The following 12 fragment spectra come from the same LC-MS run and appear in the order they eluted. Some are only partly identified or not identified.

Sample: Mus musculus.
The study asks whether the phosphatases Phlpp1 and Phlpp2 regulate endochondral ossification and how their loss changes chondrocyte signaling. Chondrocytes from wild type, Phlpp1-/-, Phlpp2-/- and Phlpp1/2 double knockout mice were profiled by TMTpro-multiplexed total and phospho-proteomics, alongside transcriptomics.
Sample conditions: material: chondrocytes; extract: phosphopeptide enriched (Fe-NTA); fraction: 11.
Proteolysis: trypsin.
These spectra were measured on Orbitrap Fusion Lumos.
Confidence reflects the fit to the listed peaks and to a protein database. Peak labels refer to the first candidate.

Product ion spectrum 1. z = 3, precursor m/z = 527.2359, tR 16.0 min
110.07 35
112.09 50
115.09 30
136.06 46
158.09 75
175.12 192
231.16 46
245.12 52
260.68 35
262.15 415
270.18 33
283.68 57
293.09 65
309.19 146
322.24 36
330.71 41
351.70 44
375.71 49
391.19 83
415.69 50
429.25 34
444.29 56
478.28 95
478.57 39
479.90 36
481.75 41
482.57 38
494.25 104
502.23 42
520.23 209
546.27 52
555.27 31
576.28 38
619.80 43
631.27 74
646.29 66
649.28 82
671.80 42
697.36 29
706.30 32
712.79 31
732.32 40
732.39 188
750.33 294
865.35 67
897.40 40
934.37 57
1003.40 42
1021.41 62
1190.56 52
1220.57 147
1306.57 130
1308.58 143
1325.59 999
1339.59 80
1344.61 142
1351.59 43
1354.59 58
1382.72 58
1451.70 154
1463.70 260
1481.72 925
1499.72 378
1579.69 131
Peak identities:
175.12 y1 +R
262.15 y2 +S
391.19 y3 +E
520.23 y4 +E
649.28 y5 +E
750.33 y6 +T
865.35 y7 +D
231.16 b1 2+ +[+304.2071]-R
415.69 b4 2+ +SS[+79.9663]D
158.09 y1-NH3
245.12 y2-NH3
502.23 y4-H2O
631.27 y5-H2O
732.32 y6-H2O
934.37 y8-H3PO4
1021.41 y9-H3PO4
309.19 b3-H3PO4 2+
732.39 b4-H3PO4
481.75 b6-H3PO4 2+
546.27 b7-H3PO4 2+
1220.57 b8-H3PO4
1579.69 parent
112.09 Imm-R-NH3
ID: [+304.2071]-RSS[+79.9663]DTEEESR - moderate, 80%; or [+304.2071]-RS[+79.9663]SDTEEESR - very low, 20%

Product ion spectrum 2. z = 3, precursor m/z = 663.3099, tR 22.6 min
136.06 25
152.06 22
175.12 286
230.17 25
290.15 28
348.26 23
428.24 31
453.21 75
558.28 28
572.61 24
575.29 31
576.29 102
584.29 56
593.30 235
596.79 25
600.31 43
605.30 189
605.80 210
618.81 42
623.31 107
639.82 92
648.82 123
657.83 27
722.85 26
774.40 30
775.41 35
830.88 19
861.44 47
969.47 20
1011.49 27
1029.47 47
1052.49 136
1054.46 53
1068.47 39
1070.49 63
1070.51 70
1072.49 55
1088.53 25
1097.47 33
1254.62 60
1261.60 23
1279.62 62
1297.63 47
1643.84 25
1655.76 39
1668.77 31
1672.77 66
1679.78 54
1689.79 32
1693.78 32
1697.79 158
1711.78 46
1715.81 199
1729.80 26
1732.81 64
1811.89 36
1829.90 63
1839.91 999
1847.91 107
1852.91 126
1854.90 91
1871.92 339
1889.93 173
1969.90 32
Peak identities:
175.12 y1 +R
290.15 y2 +D
593.30 y10 2+
657.83 y11 2+ +E
428.24 y3-H2O
1011.49 y9-H2O
584.29 y10-H2O 2+
1297.63 y11-NH3
648.82 y11-H2O 2+
576.29 b3-H3PO4
861.44 b5-H3PO4
722.85 b11-H3PO4 2+
1715.81 b13-H3PO4
ID: [+304.2071]-S[+79.9663]SDERPVSGQDRDR - low, 60%; or [+304.2071]-SS[+79.9663]DERPVSGQDRDR - very low, 25%

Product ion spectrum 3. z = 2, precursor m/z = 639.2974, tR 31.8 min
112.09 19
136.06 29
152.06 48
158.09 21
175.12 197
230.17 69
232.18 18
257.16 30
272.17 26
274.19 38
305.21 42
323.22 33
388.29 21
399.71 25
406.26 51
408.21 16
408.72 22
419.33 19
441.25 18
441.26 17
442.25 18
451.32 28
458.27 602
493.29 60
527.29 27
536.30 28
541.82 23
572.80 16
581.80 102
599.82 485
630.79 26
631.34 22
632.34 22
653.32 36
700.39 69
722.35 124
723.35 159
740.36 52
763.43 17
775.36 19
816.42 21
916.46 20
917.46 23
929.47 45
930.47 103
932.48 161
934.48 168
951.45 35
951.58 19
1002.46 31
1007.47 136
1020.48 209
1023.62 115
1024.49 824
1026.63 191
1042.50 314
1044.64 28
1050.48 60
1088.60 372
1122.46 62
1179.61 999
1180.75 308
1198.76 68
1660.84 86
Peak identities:
175.12 y1 +R
274.19 y2 +V
458.27 y4 +PS
406.26 b1 +[+304.2071]-T
493.29 b2 +S
653.32 b3 +C[+57.0215]
158.09 y1-NH3
257.16 y2-NH3
441.25 y4-NH3
527.29 y5-H3PO4
722.35 b4-H3PO4
112.09 Imm-R-NH3
305.21 whole tag
ID: [+304.2071]-TSC[+57.0215]S[+79.9663]PSVR - very high, 99%

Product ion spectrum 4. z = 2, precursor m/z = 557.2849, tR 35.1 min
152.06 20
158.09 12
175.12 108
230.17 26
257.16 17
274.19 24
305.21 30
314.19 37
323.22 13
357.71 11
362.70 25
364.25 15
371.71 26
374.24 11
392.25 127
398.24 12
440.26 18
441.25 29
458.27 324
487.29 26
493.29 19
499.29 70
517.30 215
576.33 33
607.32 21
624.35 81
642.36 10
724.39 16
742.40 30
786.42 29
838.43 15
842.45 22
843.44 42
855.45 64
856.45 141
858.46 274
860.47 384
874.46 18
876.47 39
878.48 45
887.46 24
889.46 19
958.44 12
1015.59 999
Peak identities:
175.12 y1 +R
274.19 y2 +V
458.27 y4 +PS
392.25 b1 +[+304.2071]-S
158.09 y1-NH3
257.16 y2-NH3
440.26 y4-H2O
441.25 y4-NH3
624.35 y6-H3PO4
742.40 b5-H3PO4
364.25 a1
305.21 whole tag
ID: [+304.2071]-SPS[+79.9663]PSVR - high, 85%; or [+304.2071]-S[+79.9663]PSPSVR - very low, 10%

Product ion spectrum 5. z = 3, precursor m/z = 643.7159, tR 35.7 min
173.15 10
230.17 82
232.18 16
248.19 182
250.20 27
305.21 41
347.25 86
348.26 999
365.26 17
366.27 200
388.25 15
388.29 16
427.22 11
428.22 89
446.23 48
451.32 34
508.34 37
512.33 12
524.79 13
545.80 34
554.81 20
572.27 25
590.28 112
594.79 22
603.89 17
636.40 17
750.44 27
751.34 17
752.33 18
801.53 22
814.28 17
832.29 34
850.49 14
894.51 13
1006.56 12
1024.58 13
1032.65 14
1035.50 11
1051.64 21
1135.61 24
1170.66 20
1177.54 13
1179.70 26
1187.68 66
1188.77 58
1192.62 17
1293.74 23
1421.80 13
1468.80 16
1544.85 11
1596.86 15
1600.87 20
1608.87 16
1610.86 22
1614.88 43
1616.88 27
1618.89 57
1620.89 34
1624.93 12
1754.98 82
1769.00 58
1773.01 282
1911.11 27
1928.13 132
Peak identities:
451.32 y1 +K[+304.2071]
508.34 y2 +G
636.40 y3 +Q
750.44 y4 +N
1006.56 y7 +GAQ
1135.61 y8 +E
1192.62 y9 +G
1051.64 b5
1179.70 b6 +Q
1293.74 b7 +N
1421.80 b8 +Q
305.21 whole tag
ID: [+304.2071]-K[+304.2071]GEGAQNQGK[+304.2071] - high, 90%

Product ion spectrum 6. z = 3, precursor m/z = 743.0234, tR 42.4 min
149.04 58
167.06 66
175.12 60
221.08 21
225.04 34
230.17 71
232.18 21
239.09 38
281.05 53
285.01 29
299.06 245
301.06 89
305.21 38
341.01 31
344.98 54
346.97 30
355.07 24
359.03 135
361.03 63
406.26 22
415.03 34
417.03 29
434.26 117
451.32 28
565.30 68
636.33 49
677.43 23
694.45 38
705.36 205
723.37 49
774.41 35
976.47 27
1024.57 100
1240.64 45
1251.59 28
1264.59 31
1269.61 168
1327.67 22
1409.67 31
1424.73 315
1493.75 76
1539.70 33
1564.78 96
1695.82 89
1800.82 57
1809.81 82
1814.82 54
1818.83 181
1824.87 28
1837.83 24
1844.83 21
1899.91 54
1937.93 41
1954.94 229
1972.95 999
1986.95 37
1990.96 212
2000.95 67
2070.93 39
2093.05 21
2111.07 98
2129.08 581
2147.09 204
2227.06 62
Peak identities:
175.12 y1 +R
694.45 y3 +SK[+304.2071]
1024.57 y6 +SNE
1240.64 y8 +SE
1327.67 y9 +S
1424.73 y10 +P
434.26 b1 +[+304.2071]-E
565.30 b2 +M
636.33 b3 +A
677.43 y3-NH3
1493.75 y11-H3PO4
1564.78 y12-H3PO4
1695.82 y13-H3PO4
705.36 b4-H3PO4
976.47 b7-H3PO4
406.26 a1
2227.06 parent
305.21 whole tag
ID: [+304.2071]-EMAS[+79.9663]PSSESNESK[+304.2071]R - high, 95%

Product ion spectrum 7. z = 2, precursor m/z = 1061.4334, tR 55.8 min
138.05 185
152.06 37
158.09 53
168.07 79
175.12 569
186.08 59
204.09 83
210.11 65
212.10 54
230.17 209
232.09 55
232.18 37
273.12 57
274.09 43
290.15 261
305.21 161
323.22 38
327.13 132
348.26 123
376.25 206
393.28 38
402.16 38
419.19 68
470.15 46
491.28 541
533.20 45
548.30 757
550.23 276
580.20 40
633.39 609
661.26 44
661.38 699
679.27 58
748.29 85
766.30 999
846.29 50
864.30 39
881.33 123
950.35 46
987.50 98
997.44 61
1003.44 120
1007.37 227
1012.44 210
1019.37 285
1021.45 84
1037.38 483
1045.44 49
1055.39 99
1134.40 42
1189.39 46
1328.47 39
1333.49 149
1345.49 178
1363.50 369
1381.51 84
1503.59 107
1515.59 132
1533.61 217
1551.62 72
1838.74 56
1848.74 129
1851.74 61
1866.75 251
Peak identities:
175.12 y1 +R
290.15 y2 +D
419.19 y3 +E
550.23 y4 +M
679.27 y5 +E
766.30 y6 +S
881.33 y7 +D
376.25 b1 +[+304.2071]-A
491.28 b2 +D
548.30 b3 +G
661.38 b4 +I
987.50 b7 +PND
158.09 y1-NH3
273.12 y2-NH3
402.16 y3-NH3
533.20 y4-NH3
661.26 y5-H2O
748.29 y6-H2O
864.30 y7-NH3
950.35 y8-H3PO4
1037.38 y9-H3PO4
1363.50 y12-H3PO4
1533.61 y14-H3PO4
348.26 a1
633.39 a4
1012.44 parent-H3PO4 2+
212.10 int(PN)
327.13 int(PND)
305.21 whole tag
ID: [+304.2071]-ADGIPNDSS[+79.9663]DSEMEDR - high, 85%; or [+304.2071]-ADGIPNDS[+79.9663]SDSEMEDR - very low, 10%

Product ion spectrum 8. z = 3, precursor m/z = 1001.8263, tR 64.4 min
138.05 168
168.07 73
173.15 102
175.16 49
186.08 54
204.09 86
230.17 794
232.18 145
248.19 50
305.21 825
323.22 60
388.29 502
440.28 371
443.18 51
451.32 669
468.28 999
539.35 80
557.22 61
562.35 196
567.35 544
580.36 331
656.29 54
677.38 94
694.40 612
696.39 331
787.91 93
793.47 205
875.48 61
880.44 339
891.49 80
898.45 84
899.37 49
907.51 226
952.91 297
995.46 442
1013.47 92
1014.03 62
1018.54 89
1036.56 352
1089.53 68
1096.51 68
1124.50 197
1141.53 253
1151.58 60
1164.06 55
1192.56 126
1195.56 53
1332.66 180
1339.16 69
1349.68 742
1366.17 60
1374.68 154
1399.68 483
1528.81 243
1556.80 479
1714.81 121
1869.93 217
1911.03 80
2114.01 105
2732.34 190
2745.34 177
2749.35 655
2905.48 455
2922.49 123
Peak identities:
451.32 y1 +K[+304.2071]
580.36 y2 +E
694.40 y3 +N
793.47 y4 +V
907.51 y5 +N
1036.56 y6 +E
1151.58 y7 +D
1349.68 y9 +PT
891.49 y10 2+ +K[+304.2071]
1911.03 y11 +E
468.28 b1 +[+304.2071]-Y
567.35 b2 +V
696.39 b3 +E
562.35 y2-H2O
677.38 y3-NH3
1018.54 y6-H2O
1332.66 y9-NH3
880.44 b5-H3PO4
995.46 b6-H3PO4
1124.50 b7-H3PO4
1556.80 b8-H3PO4
1869.93 b11-H3PO4
440.28 a1
539.35 a2
443.18 int(PTDE)
557.22 int(PTDEN)
656.29 int(PTDENV)
305.21 whole tag
ID: [+304.2071]-YVES[+79.9663]DDEK[+304.2071]PTDENVNEK[+304.2071] - very high, 99%

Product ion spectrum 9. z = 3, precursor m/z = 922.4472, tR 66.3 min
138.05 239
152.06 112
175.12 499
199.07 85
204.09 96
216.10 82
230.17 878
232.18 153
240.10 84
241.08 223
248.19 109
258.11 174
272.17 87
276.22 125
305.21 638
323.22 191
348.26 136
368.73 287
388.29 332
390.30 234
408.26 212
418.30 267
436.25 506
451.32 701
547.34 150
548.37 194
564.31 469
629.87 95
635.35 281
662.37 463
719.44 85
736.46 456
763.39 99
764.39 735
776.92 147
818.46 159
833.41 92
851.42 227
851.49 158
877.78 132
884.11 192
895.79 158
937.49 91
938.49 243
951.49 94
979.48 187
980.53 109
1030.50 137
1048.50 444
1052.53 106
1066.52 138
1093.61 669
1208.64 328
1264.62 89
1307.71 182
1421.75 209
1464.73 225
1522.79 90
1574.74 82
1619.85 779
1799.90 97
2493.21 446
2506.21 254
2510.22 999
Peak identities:
175.12 y1 +R
736.46 y3 +K[+304.2071]E
368.73 y3 2+
851.49 y4 +D
980.53 y5 +E
1093.61 y6 +L
1208.64 y7 +D
1307.71 y8 +V
1421.75 y9 +N
1522.79 y10 +T
1619.85 y11 +P
436.25 b1 +[+304.2071]-M
564.31 b2 +Q
635.35 b3 +A
764.39 b4 +E
851.42 b5 +S
979.48 b6 +Q
719.44 y3-NH3
1052.53 y16-H3PO4 2+
833.41 b5-H2O
1048.50 b7-H3PO4
1574.74 b12-H3PO4
408.26 a1
951.49 a6
216.10 int(SQ)
305.21 whole tag
ID: [+304.2071]-MQAESQS[+79.9663]PTNVDLEDK[+304.2071]ER - very high, 98%

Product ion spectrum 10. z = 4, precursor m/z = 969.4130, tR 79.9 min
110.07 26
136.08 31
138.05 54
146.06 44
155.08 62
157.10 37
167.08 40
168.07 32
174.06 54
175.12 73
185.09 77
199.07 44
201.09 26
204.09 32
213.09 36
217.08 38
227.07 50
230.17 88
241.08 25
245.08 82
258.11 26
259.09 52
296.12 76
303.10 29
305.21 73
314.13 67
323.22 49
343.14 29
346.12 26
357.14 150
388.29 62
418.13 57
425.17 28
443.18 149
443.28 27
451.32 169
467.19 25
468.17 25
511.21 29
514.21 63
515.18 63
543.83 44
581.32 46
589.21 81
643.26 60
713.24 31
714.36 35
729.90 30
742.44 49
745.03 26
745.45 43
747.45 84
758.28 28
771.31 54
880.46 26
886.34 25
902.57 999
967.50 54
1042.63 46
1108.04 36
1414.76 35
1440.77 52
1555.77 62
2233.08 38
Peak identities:
175.12 y1 +R
902.57 y5
714.36 y10 2+
174.06 b1 +[+42.0106]-M
303.10 b2 +E
418.13 b3 +D
515.18 b4 +P
443.28 y5-NH3 2+
543.83 y7-H3PO4 2+
729.90 y11-H3PO4 2+
880.46 y14-H3PO4 2+
2233.08 y19-H3PO4
713.24 b6-H2O
146.06 a1
258.11 int(EAG)
296.12 int(PSE-H2O)
314.13 int(PSE)
343.14 int(PGMG)
346.12 int(SEE)
357.14 int(PSGD)
443.18 int(PSEE)
511.21 int(PSGDPG)
514.21 int(PSEEA)
589.21 int(PGMGMD)
643.26 int(PSEEAE)
305.21 whole tag
ID: [+42.0106]-MEDPSEEAEQPSGDPGMGMDSVEAGDTT[+79.9663]PPTK[+304.2071]R - moderate, 70%; or [+42.0106]-MEDPSEEAEQPSGDPGMGMDSVEAGDT[+79.9663]TPPTK[+304.2071]R - very low, 20%

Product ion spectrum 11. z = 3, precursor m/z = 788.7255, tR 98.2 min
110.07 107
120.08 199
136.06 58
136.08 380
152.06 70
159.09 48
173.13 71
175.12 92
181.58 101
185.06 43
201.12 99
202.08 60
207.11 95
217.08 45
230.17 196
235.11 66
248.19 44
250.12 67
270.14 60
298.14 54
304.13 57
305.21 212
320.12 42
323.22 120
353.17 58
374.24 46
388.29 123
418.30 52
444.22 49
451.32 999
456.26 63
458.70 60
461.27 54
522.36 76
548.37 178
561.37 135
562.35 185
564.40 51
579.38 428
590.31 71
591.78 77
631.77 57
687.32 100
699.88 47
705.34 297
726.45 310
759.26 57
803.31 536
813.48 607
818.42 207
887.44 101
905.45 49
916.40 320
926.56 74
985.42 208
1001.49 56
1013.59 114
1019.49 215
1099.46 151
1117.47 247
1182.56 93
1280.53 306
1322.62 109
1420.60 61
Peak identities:
451.32 y1 +K[+304.2071]
579.38 y2 +Q
726.45 y3 +F
813.48 y4 +S
926.56 y5 +I
1013.59 y6 +S
803.31 b4
916.40 b5 +L
1117.47 b7 +SN
1280.53 b8 +Y
561.37 y2-H2O
562.35 y2-NH3
461.27 b2-H3PO4
590.31 b3-H3PO4
705.34 b4-H3PO4
818.42 b5-H3PO4
905.45 b6-H3PO4
985.42 b6-H2O
1019.49 b7-H3PO4
1099.46 b7-H2O
1182.56 b8-H3PO4
1420.60 b10-H2O
173.13 int(LS-CO)
201.12 int(LS)
202.08 int(SN)
207.11 int(YA-CO)
217.08 int(SE)
235.11 int(YA)
120.08 Imm-F
136.08 Imm-Y
305.21 whole tag
ID: [+304.2071]-S[+79.9663]SEDLSNYASISFQK[+304.2071] - moderate, 75%; or [+304.2071]-SS[+79.9663]EDLSNYASISFQK[+304.2071] - very low, 20%

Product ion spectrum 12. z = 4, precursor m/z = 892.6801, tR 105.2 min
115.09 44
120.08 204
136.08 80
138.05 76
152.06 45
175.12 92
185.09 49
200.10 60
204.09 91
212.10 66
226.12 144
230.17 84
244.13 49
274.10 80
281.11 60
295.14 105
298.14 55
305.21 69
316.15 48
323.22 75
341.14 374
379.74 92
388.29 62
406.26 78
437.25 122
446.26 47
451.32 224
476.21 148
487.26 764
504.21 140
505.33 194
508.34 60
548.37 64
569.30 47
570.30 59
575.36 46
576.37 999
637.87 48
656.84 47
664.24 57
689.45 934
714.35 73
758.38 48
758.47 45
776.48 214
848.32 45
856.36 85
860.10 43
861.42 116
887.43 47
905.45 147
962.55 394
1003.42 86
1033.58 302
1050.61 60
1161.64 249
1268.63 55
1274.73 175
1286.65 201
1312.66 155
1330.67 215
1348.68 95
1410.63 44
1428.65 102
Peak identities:
175.12 y1 +R
487.26 y5
856.36 y8 +STT[+79.9663]
1003.42 y9 +F
1428.65 y14
406.26 b1 +[+304.2071]-T
505.33 b2 +V
576.37 b3 +A
689.45 b4 +I
776.48 b5 +S
962.55 b7 +DA
1033.58 b8 +A
1161.64 b9 +Q
1274.73 b10 +L
570.30 y6-H3PO4
758.38 y8-H3PO4
905.45 y9-H3PO4
1330.67 y14-H3PO4
1410.63 y14-H2O
758.47 b5-H2O
548.37 a3
200.10 int(AQ)
212.10 int(PGG)
226.12 int(PQ)
274.10 int(SDA)
298.14 int(ISD-H2O)
316.15 int(ISD)
341.14 int(PQD)
504.21 int(PQDY)
664.24 int(PQDYC[+57.0215])
120.08 Imm-F
136.08 Imm-Y
305.21 whole tag
ID: [+304.2071]-TVAISDAAQLPQDYC[+57.0215]TTPGGTLFSTT[+79.9663]PGGTR - high, 95%